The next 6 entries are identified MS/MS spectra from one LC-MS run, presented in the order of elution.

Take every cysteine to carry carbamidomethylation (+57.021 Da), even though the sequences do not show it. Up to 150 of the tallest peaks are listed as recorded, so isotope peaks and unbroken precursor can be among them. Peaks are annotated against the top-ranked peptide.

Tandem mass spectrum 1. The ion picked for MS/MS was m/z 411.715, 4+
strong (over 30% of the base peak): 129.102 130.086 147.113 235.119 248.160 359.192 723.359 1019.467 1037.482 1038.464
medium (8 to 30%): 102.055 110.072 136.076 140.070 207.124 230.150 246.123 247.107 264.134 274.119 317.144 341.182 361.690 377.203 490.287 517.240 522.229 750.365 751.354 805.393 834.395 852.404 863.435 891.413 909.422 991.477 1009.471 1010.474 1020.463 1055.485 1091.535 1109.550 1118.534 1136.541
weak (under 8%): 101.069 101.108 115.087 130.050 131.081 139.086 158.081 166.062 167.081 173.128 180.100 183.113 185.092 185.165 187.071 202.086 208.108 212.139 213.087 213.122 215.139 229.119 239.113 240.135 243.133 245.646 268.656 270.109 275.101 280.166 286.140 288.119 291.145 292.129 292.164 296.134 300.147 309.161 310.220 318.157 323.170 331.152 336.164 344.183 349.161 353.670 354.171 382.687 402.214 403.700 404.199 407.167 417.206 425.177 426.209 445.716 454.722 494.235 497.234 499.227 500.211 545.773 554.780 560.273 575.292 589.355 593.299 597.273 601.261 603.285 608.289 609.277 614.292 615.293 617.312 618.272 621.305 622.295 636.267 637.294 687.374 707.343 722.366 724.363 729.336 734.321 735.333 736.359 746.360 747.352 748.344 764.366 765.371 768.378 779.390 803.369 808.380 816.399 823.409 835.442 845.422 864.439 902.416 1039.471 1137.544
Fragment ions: {"147.113": "y1", "248.160": "y2", "377.203": "y3", "490.287": "y4", "245.646": "y4^2", "589.355": "y5", "292.129": "b2", "768.378": "b6", "1055.485": "b9", "129.102": "y1-H2O", "130.086": "y1-NH3", "230.150": "y2-H2O", "359.192": "y3-H2O", "180.100": "y3-H2O^2", "274.119": "b2-H2O", "275.101": "b2-NH3", "402.214": "b3-H2O", "517.240": "b4-NH3", "614.292": "b5-NH3", "750.365": "b6-H2O", "751.354": "b6-NH3", "852.404": "b7-NH3", "426.209": "b7-H2O^2", "909.422": "b8-NH3", "454.722": "b8-H2O^2", "1037.482": "b9-H2O", "1038.464": "b9-NH3", "1136.541": "b10-H2O", "264.134": "a2", "187.071": "internal-GE", "207.124": "internal-PH-CO", "215.139": "internal-IE-CO", "229.119": "internal-EV", "235.119": "internal-PH", "239.113": "internal-HT", "243.133": "internal-IE", "270.109": "internal-TGE-H2O", "286.140": "internal-GEV", "288.119": "internal-TGE", "292.164": "internal-YK", "296.134": "internal-HTG", "318.157": "internal-PHT-H2O", "336.164": "internal-PHT", "344.183": "internal-IET", "349.161": "internal-NPH", "425.177": "internal-HTGE", "522.229": "internal-PHTGE", "101.108": "imm(K)", "102.055": "imm(E)", "110.072": "imm(H)", "136.076": "imm(Y)", "615.293": "b5-NH3+i", "1039.471": "b9-NH3+i", "1137.544": "b10-H2O+i"}
Likeliest peptide: QYKNPHTGEVIETK (0.90)

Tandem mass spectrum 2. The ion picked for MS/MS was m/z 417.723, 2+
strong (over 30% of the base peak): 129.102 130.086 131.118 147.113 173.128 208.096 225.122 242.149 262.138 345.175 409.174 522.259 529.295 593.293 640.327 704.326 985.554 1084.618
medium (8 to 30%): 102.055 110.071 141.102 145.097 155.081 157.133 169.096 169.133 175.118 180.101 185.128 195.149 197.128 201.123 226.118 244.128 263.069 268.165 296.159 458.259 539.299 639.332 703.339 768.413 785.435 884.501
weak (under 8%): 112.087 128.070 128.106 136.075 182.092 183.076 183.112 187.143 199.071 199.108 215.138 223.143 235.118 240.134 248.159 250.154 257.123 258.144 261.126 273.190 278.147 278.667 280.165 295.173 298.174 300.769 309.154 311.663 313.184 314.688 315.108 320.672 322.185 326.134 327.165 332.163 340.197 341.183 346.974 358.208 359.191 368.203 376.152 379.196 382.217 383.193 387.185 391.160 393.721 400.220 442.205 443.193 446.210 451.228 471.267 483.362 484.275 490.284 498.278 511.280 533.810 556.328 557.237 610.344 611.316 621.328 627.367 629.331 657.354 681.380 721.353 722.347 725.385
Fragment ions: {"147.113": "y1", "262.138": "y2", "409.174": "y3", "522.259": "y4", "593.293": "y5", "721.353": "y6", "242.149": "b2", "313.184": "b3", "129.102": "y1-H2O", "130.086": "y1-NH3", "244.128": "y2-H2O", "345.175": "y3-CH4SO", "391.160": "y3-H2O", "458.259": "y4-CH4SO", "529.295": "y5-CH4SO", "657.354": "y6-CH4SO", "703.339": "y6-H2O", "704.326": "y6-NH3", "225.122": "b2-NH3", "295.173": "b3-H2O", "296.159": "b3-NH3", "332.163": "internal-ALM[Oxidation]", "376.152": "internal-LM[Oxidation]D"}
Likeliest peptide: LQALM[Oxidation]DK (0.99)

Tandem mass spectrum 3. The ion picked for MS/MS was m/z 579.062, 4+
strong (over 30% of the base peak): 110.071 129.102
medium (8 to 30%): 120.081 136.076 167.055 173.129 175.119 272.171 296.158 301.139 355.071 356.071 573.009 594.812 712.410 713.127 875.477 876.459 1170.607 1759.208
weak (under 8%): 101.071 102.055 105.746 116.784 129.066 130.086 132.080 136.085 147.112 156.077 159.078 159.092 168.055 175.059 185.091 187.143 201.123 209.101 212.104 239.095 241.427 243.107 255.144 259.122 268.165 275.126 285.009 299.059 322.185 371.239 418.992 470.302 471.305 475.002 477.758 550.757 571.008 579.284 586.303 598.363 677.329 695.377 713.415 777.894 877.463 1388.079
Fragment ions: {"175.119": "y1", "272.171": "y2", "371.239": "y3", "470.302": "y4", "598.363": "y5", "712.410": "y6", "875.477": "y7", "477.758": "b10^2", "594.812": "b12^2", "255.144": "y2-NH3", "695.377": "y6-NH3", "120.081": "b3-H2O^2", "1170.607": "b12-H2O", "586.303": "b12-NH3^2", "129.066": "internal-GA", "173.129": "internal-SI-CO", "201.123": "internal-SI", "209.101": "internal-AH", "243.107": "internal-NQ", "101.071": "imm(Q)", "110.071": "imm(H)", "136.076": "imm(Y)", "471.305": "y4+i", "713.415": "y6+i"}
Likeliest peptide: KGATLAFAHGFSIHYNQVVPR (0.90)

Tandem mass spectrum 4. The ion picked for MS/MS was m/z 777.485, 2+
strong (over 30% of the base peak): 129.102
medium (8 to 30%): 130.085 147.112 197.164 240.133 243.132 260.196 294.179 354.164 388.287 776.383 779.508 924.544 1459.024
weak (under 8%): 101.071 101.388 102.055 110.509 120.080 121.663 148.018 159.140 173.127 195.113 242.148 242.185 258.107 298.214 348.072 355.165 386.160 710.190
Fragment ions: {"147.112": "y1", "260.196": "y2", "388.287": "y3", "242.185": "b2", "924.544": "b8", "129.102": "y1-H2O", "130.085": "y1-NH3", "101.071": "imm(Q)", "102.055": "imm(E)"}
Likeliest peptide: KLQEQLALLEKLK (0.90)

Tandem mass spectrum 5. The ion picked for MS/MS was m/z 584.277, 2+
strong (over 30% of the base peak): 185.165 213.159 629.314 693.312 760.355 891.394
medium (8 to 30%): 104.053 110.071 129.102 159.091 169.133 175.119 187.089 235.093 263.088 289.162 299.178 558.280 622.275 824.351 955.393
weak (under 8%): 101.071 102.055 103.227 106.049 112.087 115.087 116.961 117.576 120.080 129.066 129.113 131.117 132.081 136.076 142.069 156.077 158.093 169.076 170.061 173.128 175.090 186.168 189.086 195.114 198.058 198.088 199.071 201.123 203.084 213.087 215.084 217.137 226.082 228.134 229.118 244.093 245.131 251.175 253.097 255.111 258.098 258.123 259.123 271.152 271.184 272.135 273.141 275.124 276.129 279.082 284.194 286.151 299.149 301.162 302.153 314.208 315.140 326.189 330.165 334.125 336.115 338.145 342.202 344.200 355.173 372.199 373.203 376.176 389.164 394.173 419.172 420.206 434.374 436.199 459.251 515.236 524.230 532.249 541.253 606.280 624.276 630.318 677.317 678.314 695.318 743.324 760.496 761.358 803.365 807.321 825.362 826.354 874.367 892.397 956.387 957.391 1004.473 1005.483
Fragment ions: {"175.119": "y1", "289.162": "y2", "436.199": "y3", "622.275": "y4", "693.312": "y5", "824.351": "y6", "955.393": "y7", "213.159": "b2", "344.200": "b3", "158.093": "y1-NH3", "271.152": "y2-H2O", "272.135": "y2-NH3", "372.199": "y3-CH4SO", "419.172": "y3-NH3", "558.280": "y4-CH4SO", "629.314": "y5-CH4SO", "760.355": "y6-CH4SO", "807.321": "y6-NH3", "891.394": "y7-CH4SO", "1004.473": "y8-CH4SO", "326.189": "b3-H2O", "185.165": "a2", "175.090": "internal-MA-CO", "203.084": "internal-MA", "217.137": "internal-LM-CO", "235.093": "internal-MM-CO", "245.131": "internal-LM", "258.123": "internal-AW", "263.088": "internal-MM", "334.125": "internal-MMA", "389.164": "internal-MAW", "104.053": "imm(M)", "112.087": "imm(R-NH3)", "129.113": "imm(R)", "159.091": "imm(W)", "186.168": "a2+i", "273.141": "y2-NH3+i", "373.203": "y3-CH4SO+i", "630.318": "y5-CH4SO+i", "761.358": "y6-CH4SO+i", "825.362": "y6+i", "892.397": "y7-CH4SO+i", "1005.483": "y8-CH4SO+i"}
Likeliest peptide: VLMMAWM[Oxidation]NR (0.99)

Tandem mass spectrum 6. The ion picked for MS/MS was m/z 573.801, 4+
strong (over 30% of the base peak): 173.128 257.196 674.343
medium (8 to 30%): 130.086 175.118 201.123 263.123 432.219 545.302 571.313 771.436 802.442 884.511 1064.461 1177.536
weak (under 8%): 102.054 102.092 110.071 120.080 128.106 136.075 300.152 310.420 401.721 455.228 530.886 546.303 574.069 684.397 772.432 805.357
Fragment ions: {"175.118": "y1", "432.219": "y3", "545.302": "y4", "674.343": "y5", "802.442": "y6", "401.721": "y6^2", "201.123": "b2", "173.128": "a2", "102.054": "imm(E)", "136.075": "imm(Y)", "546.303": "y4+i"}
Likeliest peptide: SLINEYRATEEAIKELQER (0.90)

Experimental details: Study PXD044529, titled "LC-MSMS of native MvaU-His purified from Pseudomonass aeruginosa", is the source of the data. Sample from Pseudomonas aeruginosa PAO1. Phosphorylation sites of chromosomally His-tagged MvaU were determined in Pseudomonas aeruginosa MPAO1 overexpressing components of the KKP prophage module. The question is how the kinases PfkA and PfkB and the phosphatase PfpC change MvaU phosphorylation. MvaU-His purified by Ni-NTA, in-gel trypsin digestion after reduction and alkylation, peptides resuspended in 2% acetonitrile/0.1% formic acid, LC-MS/MS on Q Exactive. The sample: strain: MPAO1 mvaU-His; material: purified MvaU-His protein (gel band). Digested with trypsin. Data were collected on Q Exactive.